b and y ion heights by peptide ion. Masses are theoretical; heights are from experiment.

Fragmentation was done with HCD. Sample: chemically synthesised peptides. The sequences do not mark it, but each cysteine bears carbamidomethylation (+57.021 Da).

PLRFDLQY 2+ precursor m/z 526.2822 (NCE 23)
182.081 <0.51> "y1"
211.144 <0.02> "b2"
310.140 <0.08> "y2"
315.174 <0.04> "b5++"
367.245 <0.04> "b3"
371.716 <0.05> "b6++"
423.224 <0.02> "y3"
435.745 <1.00> "b7++"
514.314 <0.01> "b4"
629.341 <0.12> "b5"
742.425 <0.30> "b6"
841.420 <0.04> "y6"
870.483 <0.42> "b7"
954.504 <0.02> "y7"

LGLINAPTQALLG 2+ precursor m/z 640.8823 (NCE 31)
189.123 <0.68> "y2"
284.197 <0.23> "b3"
397.281 <0.20> "b4"
582.361 <0.23> "b6"
780.461 <0.11> "b8"
908.520 <0.37> "b9"
979.557 <1.00> "b10"
1092.641 <0.24> "b11"

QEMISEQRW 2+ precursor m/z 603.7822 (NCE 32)
205.097 <0.03> "y1"
258.108 <0.16> "b2"
361.198 <0.04> "y2"
389.149 <0.11> "b3"
489.257 <0.23> "y3"
501.737 <0.16> "b8++"
502.233 <0.05> "b4"
618.299 <0.14> "y4"
705.331 <1.00> "y5"
818.416 <0.38> "y6"
949.456 <0.47> "y7"
1078.499 <0.05> "y8"

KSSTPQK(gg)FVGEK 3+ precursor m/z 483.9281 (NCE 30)
147.113 <0.44> "y1"
216.134 <0.03> "b2"
276.155 <0.08> "y2"
333.177 <0.93> "y3"
404.214 <0.43> "b4"
411.229 <0.10> "y6++"
432.245 <0.68> "y4"
436.235 <0.10> "b7++"
501.267 <0.12> "b5"
509.769 <0.04> "b8++"
523.785 <0.56> "y8++"
559.304 <0.04> "b9++"
574.309 <0.08> "y9++"
579.314 <1.00> "y5"
629.325 <0.30> "b6"
652.336 <0.06> "b11++"
661.341 <0.07> "y11++"
821.452 <0.39> "y6"
871.463 <0.06> "b7"
949.510 <0.06> "y7"
1018.532 <0.06> "b8"
1046.563 <0.09> "y8"

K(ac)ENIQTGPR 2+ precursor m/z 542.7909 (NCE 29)
175.119 <0.02> "y1"
300.155 <0.33> "b2"
329.193 <0.21> "y3"
414.198 <0.24> "b3"
430.241 <0.30> "y4"
527.282 <0.15> "b4"
558.299 <0.46> "y5"
671.383 <0.24> "y6"
785.426 <1.00> "y7"
914.469 <0.37> "y8"

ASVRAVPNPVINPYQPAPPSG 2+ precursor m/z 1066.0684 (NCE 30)
260.124 <0.12> "y3"
357.177 <1.00> "y4"
428.214 <0.01> "y5"
496.288 <0.01> "b10++"
525.267 <0.12> "y6"
584.352 <0.05> "b6"
653.325 <0.02> "y7"
795.447 <0.04> "b8"
913.441 <0.02> "y9"
991.568 <0.02> "b10"
1104.652 <0.06> "b11"
1218.695 <0.08> "b12"
1478.811 <0.02> "b14"
1606.870 <0.07> "b15"
1774.960 <0.07> "b17"

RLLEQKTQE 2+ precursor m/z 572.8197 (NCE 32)
148.060 <0.04> "y1"
270.192 <0.07> "b2"
276.119 <0.22> "y2"
377.167 <0.13> "y3"
383.277 <0.25> "b3"
384.740 <0.01> "b6++"
435.264 <0.29> "b7++"
438.227 <0.03> "y7++"
499.293 <0.20> "b8++"
505.262 <0.11> "y4"
512.319 <0.54> "b4"
633.320 <0.04> "y5"
640.378 <0.72> "b5"
762.363 <0.02> "y6"
768.473 <1.00> "b6"
869.520 <0.28> "b7"
988.531 <0.01> "y8"
997.579 <0.02> "b8"

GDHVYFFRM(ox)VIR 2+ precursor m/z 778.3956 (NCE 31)
175.119 <0.56> "y1"
310.115 <0.56> "b3"
409.183 <0.28> "b4"
572.246 <0.12> "b5"
691.340 <0.04> "b11++"
692.371 <1.00> "y10++"
719.315 <0.04> "b6"
1381.672 <0.04> "b11"

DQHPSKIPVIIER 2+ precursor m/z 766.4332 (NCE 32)
175.119 <0.09> "y1"
244.093 <0.03> "b2"
381.152 <0.47> "b3"
417.246 <0.02> "y3"
530.330 <0.02> "y4"
565.237 <0.01> "b5"
576.361 <0.07> "y10++"
644.890 <0.13> "y11++"
693.331 <0.02> "b6"
708.920 <0.05> "y12++"
726.451 <0.31> "y6"
806.416 <0.03> "b7"
839.535 <0.10> "y7"
967.630 <0.05> "y8"
1054.662 <0.12> "y9"
1151.715 <1.00> "y10"
1288.774 <0.02> "y11"

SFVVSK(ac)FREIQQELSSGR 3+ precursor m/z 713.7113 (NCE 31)
175.119 <0.06> "y1"
235.108 <0.40> "b2"
334.176 <0.20> "b3"
406.204 <0.06> "y4"
519.289 <0.08> "y5"
648.331 <0.03> "y6"
651.842 <0.03> "y11++"
725.376 <0.19> "y12++"
776.390 <0.07> "y7"
810.429 <0.20> "y13++"
810.923 <0.03> "b13++"
853.945 <1.00> "y14++"
903.479 <0.97> "y15++"
904.448 <0.08> "y8"
953.013 <0.69> "y16++"
1146.575 <0.02> "y10"
1235.678 <0.02> "b10"